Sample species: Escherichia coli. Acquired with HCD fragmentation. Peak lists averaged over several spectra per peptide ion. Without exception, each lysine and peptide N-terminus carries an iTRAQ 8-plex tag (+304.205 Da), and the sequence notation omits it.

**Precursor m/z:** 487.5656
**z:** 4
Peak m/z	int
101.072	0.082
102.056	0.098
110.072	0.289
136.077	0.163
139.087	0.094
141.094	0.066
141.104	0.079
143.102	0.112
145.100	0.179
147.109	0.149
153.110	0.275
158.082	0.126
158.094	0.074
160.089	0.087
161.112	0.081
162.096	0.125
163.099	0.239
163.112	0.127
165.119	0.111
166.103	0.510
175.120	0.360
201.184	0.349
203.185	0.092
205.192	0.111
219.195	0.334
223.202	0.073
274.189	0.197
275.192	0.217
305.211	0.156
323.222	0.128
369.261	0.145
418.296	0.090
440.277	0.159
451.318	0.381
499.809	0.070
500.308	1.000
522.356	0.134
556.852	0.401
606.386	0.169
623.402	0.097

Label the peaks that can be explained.
451.32 = y1, 522.36 = y2, 623.40 = y3, 369.26 = b1++, 500.31 = b3++, 556.85 = b4++, 606.39 = b5++, 305.21 = intact tag

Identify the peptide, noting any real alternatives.
KFDLVITAK
Probability: 99%
Competing matches: n/a

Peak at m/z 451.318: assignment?
The peak at m/z 451.318 is the ion y1, which here means the last residue (K), charge 1+.